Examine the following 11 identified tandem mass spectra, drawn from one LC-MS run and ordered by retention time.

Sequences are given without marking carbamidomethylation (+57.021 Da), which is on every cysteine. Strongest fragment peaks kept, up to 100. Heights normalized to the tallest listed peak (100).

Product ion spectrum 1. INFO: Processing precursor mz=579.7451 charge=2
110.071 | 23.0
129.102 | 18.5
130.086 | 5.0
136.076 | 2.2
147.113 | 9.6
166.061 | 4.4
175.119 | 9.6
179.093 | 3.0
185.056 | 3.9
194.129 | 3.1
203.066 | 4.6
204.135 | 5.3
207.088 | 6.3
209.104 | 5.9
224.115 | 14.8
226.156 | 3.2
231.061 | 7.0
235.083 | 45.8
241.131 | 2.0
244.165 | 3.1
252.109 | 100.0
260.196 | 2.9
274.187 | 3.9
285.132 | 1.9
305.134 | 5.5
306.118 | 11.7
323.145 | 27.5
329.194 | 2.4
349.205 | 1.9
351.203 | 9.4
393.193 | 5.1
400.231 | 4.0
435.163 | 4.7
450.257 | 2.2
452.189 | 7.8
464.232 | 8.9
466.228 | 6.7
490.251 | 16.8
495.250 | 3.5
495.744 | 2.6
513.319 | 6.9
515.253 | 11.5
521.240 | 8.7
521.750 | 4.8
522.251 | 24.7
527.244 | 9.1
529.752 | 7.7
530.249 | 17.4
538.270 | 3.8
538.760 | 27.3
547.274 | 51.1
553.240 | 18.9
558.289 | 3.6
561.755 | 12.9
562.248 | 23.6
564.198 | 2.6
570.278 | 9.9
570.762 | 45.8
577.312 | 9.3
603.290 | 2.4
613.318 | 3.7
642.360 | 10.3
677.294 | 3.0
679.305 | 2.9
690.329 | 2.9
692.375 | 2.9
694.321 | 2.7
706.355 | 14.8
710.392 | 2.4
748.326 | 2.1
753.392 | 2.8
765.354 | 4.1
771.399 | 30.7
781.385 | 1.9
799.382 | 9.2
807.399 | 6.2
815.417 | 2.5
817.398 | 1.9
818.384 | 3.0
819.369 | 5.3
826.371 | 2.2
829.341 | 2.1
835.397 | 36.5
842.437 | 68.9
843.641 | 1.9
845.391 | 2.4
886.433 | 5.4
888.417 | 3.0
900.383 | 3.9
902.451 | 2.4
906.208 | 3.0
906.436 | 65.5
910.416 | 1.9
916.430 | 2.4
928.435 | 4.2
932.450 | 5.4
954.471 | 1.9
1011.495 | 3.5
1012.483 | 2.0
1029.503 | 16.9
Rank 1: DDEGEYTTTK, probable
Chemical formula: C47H71N11O23 | Calculated monoisotopic mass: 1157.4724 Da | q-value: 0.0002
Fragment matches: 147.113 (y1+); 349.205 (y3+); 450.257 (y4+); 613.318 (y5+); 799.382 (y7+); 231.061 (b2+); 129.102 (y1-H2O+); 130.086 (y1-NH3+); 910.416 (y8-H2O+); 203.066 (a2+); 136.076 (immonium Y)
Probably co-isolated: NHAEELAAM[+15.9949]R/2 at m/z 579.27, with 175.119 (y1+); 252.109 (b2+); 323.145 (b3+); 393.193 (y3+); 452.189 (b4+); 464.232 (y4+); 577.312 (y5+); 706.355 (y6+); 765.354 (b7+); 835.397 (y7+); 906.436 (y8+)

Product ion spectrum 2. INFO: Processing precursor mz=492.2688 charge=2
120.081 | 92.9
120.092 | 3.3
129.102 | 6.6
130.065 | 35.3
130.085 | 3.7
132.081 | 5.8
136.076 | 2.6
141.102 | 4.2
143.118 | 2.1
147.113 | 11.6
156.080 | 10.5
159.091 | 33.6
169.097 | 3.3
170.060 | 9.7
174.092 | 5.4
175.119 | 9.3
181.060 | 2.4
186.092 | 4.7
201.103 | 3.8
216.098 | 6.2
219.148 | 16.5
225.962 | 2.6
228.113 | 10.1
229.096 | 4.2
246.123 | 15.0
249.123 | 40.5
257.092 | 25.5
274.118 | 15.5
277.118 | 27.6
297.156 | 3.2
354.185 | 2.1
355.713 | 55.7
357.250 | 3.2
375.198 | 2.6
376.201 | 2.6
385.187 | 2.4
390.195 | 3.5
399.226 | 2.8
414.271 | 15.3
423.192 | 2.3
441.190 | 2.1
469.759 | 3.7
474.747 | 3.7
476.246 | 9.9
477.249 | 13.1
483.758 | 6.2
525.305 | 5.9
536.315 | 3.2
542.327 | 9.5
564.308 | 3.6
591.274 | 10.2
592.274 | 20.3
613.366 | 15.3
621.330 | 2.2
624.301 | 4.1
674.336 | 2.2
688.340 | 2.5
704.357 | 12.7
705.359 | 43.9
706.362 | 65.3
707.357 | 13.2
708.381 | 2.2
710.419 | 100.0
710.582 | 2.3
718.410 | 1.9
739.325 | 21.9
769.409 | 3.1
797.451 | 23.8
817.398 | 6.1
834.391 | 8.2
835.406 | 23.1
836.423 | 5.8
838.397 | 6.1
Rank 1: WSPAQGPIK, confident
Chemical formula: C46H70N12O12 | Calculated monoisotopic mass: 982.5236 Da | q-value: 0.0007
Fragment matches: 147.113 (y1+); 357.250 (y3+); 414.271 (y4+); 542.327 (y5+); 613.366 (y6+); 710.419 (y7+); 355.713 (y7++); 797.451 (y8+); 399.226 (y8++); 274.118 (b2+); 129.102 (y1-H2O+); 130.085 (y1-NH3+); 525.305 (y5-NH3+); 246.123 (a2+); 483.758 (precursor-NH3++); 297.156 (internal-PAQ); 159.091 (immonium W)
Probably co-isolated: FELDTAER/2 at m/z 490.74, with 175.119 (y1+); 277.118 (b2+); 375.198 (y3+); 476.246 (y4+); 591.274 (y5+); 704.357 (y6+)

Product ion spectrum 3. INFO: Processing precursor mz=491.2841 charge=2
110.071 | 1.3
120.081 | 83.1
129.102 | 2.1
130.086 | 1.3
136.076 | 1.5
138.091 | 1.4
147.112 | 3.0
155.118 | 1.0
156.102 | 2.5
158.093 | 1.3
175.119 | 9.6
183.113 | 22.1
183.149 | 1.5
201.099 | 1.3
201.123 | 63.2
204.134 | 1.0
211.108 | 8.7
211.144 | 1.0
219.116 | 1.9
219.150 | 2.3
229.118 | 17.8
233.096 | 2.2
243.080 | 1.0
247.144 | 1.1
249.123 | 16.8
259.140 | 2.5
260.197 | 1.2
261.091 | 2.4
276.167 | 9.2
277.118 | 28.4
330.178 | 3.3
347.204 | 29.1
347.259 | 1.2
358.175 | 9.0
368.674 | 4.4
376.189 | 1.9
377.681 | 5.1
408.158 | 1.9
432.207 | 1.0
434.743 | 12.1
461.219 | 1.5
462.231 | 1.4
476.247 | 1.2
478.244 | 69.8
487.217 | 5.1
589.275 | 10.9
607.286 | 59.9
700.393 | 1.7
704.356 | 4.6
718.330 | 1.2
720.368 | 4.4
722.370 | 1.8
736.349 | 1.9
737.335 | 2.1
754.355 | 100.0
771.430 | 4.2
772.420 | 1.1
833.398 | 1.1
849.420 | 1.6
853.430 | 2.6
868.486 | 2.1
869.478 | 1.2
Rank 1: LPADEPVLK, probable
Chemical formula: C45H76N10O14 | Calculated monoisotopic mass: 980.5542 Da | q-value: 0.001 | Organism: Scophthalmus maximus
Fragment matches: 147.112 (y1+); 260.197 (y2+); 700.393 (y6+); 771.430 (y7+); 868.486 (y8+); 434.743 (y8++); 211.144 (b2+); 722.370 (b7+); 129.102 (y1-H2O+); 130.086 (y1-NH3+); 704.356 (b7-H2O+); 183.149 (a2+)
Probably co-isolated: EVFEMATR/2 at m/z 491.74, with 175.119 (y1+); 229.118 (b2+); 276.167 (y2+); 347.204 (y3+); 376.189 (b3+); 478.244 (y4+); 607.286 (y5+); 754.355 (y6+); 853.430 (y7+)

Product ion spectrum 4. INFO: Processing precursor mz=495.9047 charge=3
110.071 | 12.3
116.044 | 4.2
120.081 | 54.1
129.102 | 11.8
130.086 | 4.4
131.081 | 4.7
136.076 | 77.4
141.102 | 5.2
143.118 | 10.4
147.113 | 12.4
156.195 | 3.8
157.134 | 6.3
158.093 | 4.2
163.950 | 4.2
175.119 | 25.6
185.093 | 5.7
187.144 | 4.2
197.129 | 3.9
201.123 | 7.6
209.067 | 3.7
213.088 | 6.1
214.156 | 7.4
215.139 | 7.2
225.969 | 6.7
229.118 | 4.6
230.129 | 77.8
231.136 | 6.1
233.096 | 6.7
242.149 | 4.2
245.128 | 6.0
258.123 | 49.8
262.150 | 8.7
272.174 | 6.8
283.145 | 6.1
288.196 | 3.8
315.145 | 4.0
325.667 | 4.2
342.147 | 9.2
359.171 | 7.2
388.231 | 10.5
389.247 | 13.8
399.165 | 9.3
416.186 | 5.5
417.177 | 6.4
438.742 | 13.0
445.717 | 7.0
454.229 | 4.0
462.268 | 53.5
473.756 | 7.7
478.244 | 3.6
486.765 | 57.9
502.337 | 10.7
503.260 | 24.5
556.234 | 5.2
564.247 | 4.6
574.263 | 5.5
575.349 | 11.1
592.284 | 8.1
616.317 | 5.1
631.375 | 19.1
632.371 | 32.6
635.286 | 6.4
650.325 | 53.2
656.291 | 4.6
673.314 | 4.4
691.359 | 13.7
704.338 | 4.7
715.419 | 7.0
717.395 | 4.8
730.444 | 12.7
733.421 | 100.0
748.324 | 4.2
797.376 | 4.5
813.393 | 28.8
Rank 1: ASNTAEVYFDNVR, probable
Chemical formula: C64H96N18O23 | Calculated monoisotopic mass: 1484.6896 Da | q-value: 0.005
Fragment matches: 175.119 (y1+); 388.231 (y3+); 503.260 (y4+); 650.325 (y5+); 325.667 (y5++); 813.393 (y6+); 673.314 (b7+); 158.093 (y1-NH3+); 556.234 (b6-H2O+); 656.291 (b7-NH3+); 131.081 (a2+); 245.128 (a3+); 120.081 (immonium F); 136.076 (immonium Y)

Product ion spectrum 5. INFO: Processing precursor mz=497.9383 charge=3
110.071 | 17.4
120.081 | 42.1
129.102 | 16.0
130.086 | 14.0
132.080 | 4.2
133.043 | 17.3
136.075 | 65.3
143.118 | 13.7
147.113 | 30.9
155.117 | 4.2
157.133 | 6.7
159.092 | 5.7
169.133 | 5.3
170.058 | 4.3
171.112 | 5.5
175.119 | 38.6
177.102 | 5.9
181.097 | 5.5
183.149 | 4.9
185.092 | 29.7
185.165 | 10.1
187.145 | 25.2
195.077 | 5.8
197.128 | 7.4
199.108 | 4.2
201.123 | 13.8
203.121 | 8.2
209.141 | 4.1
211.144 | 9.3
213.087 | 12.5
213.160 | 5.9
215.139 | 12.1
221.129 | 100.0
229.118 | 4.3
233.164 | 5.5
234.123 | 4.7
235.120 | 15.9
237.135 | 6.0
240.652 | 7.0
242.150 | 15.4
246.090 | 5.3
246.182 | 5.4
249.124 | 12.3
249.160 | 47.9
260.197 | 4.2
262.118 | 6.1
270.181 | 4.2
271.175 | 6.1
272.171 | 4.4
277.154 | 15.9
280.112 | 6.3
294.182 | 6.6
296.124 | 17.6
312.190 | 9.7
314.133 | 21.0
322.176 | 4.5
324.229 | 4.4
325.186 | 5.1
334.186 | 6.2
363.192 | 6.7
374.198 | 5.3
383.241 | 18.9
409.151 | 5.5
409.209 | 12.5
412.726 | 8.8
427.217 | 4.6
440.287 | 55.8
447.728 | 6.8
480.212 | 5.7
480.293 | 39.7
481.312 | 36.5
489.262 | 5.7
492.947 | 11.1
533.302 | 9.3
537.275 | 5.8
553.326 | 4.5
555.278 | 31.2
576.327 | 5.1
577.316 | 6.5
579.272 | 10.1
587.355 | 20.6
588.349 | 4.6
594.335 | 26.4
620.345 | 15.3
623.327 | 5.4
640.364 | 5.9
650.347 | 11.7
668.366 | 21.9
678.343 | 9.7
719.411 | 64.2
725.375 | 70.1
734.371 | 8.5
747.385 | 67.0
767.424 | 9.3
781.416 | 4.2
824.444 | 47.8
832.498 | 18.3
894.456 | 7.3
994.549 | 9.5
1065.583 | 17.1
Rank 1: DPTIAGIVMNPHVK, confident
Chemical formula: C66H110N18O19S | Calculated monoisotopic mass: 1490.7915 Da | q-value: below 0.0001
Fragment matches: 147.113 (y1+); 246.182 (y2+); 383.241 (y3+); 480.293 (y4+); 240.652 (y4++); 594.335 (y5+); 725.375 (y6+); 363.192 (y6++); 824.444 (y7+); 412.726 (y7++); 994.549 (y9+); 1065.583 (y10+); 533.302 (y10++); 640.364 (y12++); 213.087 (b2+); 314.133 (b3+); 427.217 (b4+); 555.278 (b6+); 668.366 (b7+); 767.424 (b8+); 129.102 (y1-H2O+); 130.086 (y1-NH3+); 577.316 (y5-NH3+); 489.262 (y9-NH3++); 195.077 (b2-H2O+); 296.124 (b3-H2O+); 409.209 (b4-H2O+); 650.347 (b7-H2O+); 185.092 (a2+); 242.150 (internal-IAG); 270.181 (internal-GIV); 294.182 (internal-PTI-H2O); 312.190 (internal-PTI); 334.186 (internal-PHV); 110.071 (immonium H)
Probably co-isolated: TFCFPPVK/2 at m/z 498.25, with 249.124 (b2+); 440.287 (y4+); 587.355 (y5+); 747.385 (y6+); 894.456 (y7+)

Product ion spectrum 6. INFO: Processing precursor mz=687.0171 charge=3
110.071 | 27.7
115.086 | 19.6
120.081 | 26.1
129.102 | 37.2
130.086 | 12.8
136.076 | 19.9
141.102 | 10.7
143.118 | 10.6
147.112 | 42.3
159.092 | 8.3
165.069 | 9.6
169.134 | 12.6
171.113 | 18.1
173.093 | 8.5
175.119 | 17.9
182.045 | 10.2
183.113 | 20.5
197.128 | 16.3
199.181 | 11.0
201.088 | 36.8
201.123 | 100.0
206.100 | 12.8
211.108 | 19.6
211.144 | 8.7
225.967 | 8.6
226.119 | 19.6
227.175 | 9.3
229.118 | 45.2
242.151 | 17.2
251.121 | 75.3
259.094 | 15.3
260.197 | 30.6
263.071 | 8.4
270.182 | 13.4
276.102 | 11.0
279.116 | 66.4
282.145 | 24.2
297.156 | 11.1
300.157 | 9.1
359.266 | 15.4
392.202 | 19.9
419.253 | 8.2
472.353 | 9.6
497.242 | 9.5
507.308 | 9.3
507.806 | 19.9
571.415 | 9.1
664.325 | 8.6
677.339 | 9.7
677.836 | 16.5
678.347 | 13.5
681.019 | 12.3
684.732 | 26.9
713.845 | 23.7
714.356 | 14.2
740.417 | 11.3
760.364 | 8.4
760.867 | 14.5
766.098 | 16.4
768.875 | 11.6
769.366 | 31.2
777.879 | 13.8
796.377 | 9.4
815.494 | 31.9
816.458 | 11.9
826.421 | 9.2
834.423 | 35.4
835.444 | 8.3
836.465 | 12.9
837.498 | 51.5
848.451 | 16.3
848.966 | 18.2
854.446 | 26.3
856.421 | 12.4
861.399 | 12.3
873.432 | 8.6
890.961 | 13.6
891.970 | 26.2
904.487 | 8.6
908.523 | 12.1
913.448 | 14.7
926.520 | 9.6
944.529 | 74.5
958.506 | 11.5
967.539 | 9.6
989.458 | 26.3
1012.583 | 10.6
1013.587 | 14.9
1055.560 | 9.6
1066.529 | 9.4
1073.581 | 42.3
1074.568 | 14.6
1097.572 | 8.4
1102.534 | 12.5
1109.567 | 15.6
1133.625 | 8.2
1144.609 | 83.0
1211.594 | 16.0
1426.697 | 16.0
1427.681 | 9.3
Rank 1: MFILQSQDEINTQLNHK, confident
Chemical formula: C89H143N25O29S | Calculated monoisotopic mass: 2058.0204 Da | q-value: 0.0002
Fragment matches: 147.112 (y1+); 740.417 (y6+); 854.446 (y7+); 967.539 (y8+); 1211.594 (y10+); 1426.697 (y12+); 713.845 (y12++); 777.879 (y13++); 834.423 (y14++); 890.961 (y15++); 279.116 (b2+); 392.202 (b3+); 129.102 (y1-H2O+); 130.086 (y1-NH3+); 768.875 (y13-H2O++); 769.366 (y13-NH3++); 251.121 (a2+); 681.019 (precursor-H2O+++); 110.071 (immonium H); 120.081 (immonium F)

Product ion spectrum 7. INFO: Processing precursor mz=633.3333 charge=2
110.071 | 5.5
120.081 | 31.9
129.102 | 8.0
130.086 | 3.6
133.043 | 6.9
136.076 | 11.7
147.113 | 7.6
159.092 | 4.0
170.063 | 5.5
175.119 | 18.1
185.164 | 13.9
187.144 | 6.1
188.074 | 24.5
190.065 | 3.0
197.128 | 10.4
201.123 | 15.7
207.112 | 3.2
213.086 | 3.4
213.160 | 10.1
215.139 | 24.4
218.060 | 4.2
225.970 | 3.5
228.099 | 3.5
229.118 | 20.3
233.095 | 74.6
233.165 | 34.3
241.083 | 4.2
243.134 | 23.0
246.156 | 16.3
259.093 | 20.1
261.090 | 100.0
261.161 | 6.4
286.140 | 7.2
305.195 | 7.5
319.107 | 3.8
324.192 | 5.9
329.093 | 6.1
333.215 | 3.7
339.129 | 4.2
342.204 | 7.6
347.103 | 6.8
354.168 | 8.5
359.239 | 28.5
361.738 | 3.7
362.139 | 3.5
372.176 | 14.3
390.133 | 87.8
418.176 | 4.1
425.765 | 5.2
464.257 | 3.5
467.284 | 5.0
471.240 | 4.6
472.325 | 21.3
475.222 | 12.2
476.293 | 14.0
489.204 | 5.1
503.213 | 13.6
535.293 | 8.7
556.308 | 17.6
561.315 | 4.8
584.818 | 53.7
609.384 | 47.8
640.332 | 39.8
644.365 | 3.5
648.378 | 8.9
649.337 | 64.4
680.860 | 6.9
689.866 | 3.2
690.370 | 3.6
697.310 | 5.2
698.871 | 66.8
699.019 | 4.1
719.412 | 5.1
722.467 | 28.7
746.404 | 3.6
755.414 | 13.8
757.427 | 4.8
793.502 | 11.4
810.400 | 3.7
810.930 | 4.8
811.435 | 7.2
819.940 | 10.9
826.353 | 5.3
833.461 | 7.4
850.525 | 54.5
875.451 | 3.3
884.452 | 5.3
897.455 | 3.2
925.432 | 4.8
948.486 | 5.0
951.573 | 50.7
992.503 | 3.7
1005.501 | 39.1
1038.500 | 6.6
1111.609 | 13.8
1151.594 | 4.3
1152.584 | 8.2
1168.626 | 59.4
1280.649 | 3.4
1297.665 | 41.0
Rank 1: LFGDNALAMSVK, probable
Chemical formula: C56H92N14O17S | Calculated monoisotopic mass: 1264.6486 Da | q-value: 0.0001
Fragment matches: 147.113 (y1+); 333.215 (y3+); 464.257 (y4+); 535.293 (y5+); 648.378 (y6+); 719.412 (y7+); 833.461 (y8+); 948.486 (y9+); 1005.501 (y10+); 1152.584 (y11+); 261.161 (b2+); 129.102 (y1-H2O+); 130.086 (y1-NH3+); 233.165 (a2+); 120.081 (immonium F)
Probably co-isolated: MEEIVEGCTGALHILAR/3 at m/z 633.65, with 175.119 (y1+); 246.156 (y2+); 261.090 (b2+); 359.239 (y3+); 390.133 (b3+); 472.325 (y4+); 609.384 (y5+); 722.467 (y6+); 850.525 (y8+); 951.573 (y9+); 1111.609 (y10+); 1168.626 (y11+)

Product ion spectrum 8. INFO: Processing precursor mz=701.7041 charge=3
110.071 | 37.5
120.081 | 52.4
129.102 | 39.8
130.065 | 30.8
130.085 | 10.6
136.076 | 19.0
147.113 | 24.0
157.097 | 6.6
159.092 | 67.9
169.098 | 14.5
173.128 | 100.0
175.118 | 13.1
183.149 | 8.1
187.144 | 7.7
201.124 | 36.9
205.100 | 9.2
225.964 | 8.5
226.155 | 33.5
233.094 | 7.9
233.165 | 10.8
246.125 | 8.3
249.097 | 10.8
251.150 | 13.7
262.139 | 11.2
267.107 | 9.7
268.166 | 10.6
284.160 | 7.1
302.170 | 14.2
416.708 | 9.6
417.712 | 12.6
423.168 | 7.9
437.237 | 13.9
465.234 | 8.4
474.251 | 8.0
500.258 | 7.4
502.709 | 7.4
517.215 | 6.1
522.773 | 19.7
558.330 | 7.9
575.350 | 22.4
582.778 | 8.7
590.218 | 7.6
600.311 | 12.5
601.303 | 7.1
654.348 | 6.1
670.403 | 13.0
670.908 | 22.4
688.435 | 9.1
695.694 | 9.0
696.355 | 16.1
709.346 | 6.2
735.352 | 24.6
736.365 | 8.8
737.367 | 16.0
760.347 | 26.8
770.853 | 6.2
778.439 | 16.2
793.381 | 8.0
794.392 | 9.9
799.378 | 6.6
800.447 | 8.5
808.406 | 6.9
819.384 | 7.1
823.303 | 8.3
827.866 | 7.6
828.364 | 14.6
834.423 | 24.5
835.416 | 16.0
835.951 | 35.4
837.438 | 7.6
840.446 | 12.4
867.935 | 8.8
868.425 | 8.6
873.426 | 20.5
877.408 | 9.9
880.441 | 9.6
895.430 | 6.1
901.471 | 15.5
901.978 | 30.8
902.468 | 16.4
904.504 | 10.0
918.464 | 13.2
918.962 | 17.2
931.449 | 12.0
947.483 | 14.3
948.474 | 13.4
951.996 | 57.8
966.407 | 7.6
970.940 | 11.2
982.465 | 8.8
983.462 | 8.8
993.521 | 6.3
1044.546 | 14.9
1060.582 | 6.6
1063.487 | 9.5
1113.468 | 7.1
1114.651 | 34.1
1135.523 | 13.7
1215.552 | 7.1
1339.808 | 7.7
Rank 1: SITMDSEPKPLTDISIVTR, confident
Chemical formula: C90H155N23O32S | Calculated monoisotopic mass: 2102.0929 Da | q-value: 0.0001
Fragment matches: 175.118 (y1+); 575.350 (y5+); 688.435 (y6+); 904.504 (y8+); 1114.651 (y10+); 1339.808 (y12+); 670.403 (y12++); 778.439 (y14++); 835.951 (y15++); 901.471 (y16++); 951.996 (y17++); 201.124 (b2+); 302.170 (b3+); 600.311 (b11++); 808.406 (b15++); 558.330 (y5-NH3+); 284.160 (b3-H2O+); 173.128 (a2+); 695.694 (precursor-H2O+++); 901.978 (y16++ iso1)

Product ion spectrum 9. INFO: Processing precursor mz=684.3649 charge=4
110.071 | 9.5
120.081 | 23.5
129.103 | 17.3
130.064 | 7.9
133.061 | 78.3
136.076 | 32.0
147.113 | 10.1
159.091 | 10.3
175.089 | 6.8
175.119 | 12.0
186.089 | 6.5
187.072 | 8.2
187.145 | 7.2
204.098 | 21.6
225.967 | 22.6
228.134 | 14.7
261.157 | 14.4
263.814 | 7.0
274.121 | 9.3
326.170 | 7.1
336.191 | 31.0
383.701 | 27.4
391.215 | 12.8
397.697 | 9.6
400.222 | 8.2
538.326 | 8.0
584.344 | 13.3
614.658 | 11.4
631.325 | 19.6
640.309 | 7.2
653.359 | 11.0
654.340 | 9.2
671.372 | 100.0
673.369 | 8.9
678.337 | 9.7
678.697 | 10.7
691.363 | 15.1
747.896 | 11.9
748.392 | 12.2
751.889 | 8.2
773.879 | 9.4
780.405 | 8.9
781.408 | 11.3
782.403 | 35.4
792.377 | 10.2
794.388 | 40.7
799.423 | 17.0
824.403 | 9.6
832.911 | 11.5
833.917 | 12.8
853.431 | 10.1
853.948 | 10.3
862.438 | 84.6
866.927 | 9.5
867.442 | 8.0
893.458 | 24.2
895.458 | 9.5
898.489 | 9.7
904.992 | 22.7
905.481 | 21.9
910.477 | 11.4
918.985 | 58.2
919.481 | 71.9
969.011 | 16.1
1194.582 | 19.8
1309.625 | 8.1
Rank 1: KPGTTVPESIHSFIGDGLVQPEALNK, probable
Chemical formula: C122H196N32O39 | Calculated monoisotopic mass: 2733.4337 Da | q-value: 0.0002
Fragment matches: 147.113 (y1+); 261.157 (y2+); 671.372 (y6+); 336.191 (y6++); 799.423 (y7+); 400.222 (y7++); 898.489 (y8+); 919.481 (y17++); 584.344 (b6+); 691.363 (b13++); 747.896 (b14++); 833.917 (b16++); 862.438 (b17++); 918.985 (b18++); 129.103 (y1-H2O+); 653.359 (y6-H2O+); 654.340 (y6-NH3+); 781.408 (y7-H2O+); 782.403 (y7-NH3+); 391.215 (y7-H2O++); 853.948 (y16-H2O++); 853.431 (b17-H2O++); 910.477 (b18-NH3++); 228.134 (internal-VQ); 326.170 (internal-VPE); 110.071 (immonium H); 120.081 (immonium F); 748.392 (b14++ iso1)

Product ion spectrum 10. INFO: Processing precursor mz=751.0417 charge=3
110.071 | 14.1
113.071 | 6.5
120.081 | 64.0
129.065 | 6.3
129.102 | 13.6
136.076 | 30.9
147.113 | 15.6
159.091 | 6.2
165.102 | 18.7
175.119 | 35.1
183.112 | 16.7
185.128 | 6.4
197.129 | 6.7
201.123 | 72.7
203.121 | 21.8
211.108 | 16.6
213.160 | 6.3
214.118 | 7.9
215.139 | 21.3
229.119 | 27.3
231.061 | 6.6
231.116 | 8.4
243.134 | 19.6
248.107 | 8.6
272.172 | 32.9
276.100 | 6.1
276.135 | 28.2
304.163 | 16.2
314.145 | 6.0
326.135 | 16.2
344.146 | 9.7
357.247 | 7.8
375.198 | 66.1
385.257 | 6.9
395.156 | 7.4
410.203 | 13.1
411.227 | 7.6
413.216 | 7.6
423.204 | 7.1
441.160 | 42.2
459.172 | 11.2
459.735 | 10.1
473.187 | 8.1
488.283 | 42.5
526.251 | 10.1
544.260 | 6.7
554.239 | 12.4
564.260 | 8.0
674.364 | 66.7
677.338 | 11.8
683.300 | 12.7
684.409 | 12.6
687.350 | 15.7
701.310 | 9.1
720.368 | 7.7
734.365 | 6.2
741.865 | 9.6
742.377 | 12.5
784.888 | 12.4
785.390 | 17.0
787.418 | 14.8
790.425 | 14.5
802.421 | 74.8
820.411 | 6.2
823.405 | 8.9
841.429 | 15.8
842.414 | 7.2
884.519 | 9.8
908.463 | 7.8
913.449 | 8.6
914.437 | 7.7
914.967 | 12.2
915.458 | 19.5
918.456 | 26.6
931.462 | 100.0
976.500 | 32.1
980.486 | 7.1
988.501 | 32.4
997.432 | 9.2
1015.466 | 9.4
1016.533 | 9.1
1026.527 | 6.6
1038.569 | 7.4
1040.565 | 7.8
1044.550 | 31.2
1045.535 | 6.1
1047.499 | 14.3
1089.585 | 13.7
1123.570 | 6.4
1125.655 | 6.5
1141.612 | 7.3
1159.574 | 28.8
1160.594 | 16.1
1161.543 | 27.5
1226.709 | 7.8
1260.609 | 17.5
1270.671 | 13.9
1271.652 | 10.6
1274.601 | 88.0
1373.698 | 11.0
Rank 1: FQFFLEQSGEHEAVLQSVR, probable
Chemical formula: C102H151N27O31 | Calculated monoisotopic mass: 2250.1069 Da | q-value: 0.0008
Fragment matches: 175.119 (y1+); 1038.569 (y9+); 720.368 (y13++); 784.888 (y14++); 841.429 (y15++); 914.967 (y16++); 988.501 (y17++); 276.135 (b2+); 423.204 (b3+); 684.409 (y6-NH3+); 110.071 (immonium H); 120.081 (immonium F); 785.390 (y14++ iso1)
Probably co-isolated: EVDDLEQWIAER/2 at m/z 751.86, with 229.119 (b2+); 304.163 (y2+); 344.146 (b3+); 375.198 (y3+); 459.172 (b4+); 488.283 (y4+); 674.364 (y5+); 802.421 (y6+); 931.462 (y7+); 1044.550 (y8+); 1159.574 (y9+); 1274.601 (y10+)

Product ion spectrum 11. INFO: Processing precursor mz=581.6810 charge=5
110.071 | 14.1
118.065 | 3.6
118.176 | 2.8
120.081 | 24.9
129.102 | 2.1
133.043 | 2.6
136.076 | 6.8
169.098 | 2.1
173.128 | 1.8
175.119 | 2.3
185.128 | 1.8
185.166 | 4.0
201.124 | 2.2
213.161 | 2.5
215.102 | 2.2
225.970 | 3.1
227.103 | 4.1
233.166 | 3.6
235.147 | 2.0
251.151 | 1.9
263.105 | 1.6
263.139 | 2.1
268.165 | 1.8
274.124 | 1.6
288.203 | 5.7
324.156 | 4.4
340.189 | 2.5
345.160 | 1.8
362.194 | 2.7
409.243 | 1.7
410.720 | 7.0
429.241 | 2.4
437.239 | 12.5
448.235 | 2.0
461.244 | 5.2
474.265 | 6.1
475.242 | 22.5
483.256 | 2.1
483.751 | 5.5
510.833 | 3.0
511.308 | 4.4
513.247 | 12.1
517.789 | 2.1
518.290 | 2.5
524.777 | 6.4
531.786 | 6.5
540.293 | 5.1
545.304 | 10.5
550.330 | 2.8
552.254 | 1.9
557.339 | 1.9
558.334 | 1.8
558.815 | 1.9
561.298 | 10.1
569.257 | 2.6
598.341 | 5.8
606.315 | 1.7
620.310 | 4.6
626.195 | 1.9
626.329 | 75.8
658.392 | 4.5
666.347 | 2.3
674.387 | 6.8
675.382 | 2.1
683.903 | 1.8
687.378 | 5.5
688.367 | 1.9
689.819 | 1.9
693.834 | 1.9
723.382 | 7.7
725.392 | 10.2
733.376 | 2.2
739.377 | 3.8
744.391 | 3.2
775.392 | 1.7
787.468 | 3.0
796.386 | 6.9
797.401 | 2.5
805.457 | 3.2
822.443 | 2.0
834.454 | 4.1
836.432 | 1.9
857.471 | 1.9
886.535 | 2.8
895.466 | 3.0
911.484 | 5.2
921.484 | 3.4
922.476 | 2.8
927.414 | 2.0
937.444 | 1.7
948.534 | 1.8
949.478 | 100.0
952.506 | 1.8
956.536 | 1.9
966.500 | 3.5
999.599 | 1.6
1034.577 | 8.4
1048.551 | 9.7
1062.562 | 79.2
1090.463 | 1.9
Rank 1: AHQNTVEM[+15.9949]YPAFLFCLAVGGLHCPR, confident
Chemical formula: C129H194N36O35S3 | Calculated monoisotopic mass: 2903.3669 Da | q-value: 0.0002
Fragment matches: 175.119 (y1+); 569.257 (y4+); 739.377 (y6+); 796.386 (y7+); 895.466 (y8+); 448.235 (y8++); 966.500 (y9+); 483.751 (y9++); 540.293 (y10++); 620.310 (y11++); 693.834 (y12++); 552.254 (b5+); 927.414 (b8+); 1090.463 (b9+); 949.478 (y9-NH3+); 475.242 (y9-NH3++); 1062.562 (y10-NH3+); 531.786 (y10-NH3++); 169.098 (internal-PA); 173.128 (internal-TV-CO); 185.128 (internal-LA); 201.124 (internal-TV); 251.151 (internal-LH); 274.124 (internal-CL); 345.160 (internal-CLA); 110.071 (immonium H); 120.081 (immonium F); 133.043 (immonium C(cam)); 136.076 (immonium Y)
Probably co-isolated: ATLTGSNVLVIIGTDIR/3 at m/z 581.67, with 288.203 (y2+); 561.298 (y5+); 674.387 (y6+); 744.391 (b8+); 787.468 (y7+); 857.471 (b9+); 886.535 (y8+); 956.536 (b10+)

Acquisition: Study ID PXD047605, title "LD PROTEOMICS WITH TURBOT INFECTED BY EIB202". Sample source (organism): Scophthalmus maximus. Experimental condition: material: liver lipid droplets; time: 48 hours post-injection; treatment: PBS injection (control). Digestion protease: trypsin. Fragmentation was carried out by HCD, with Q Exactive HF as the instrument.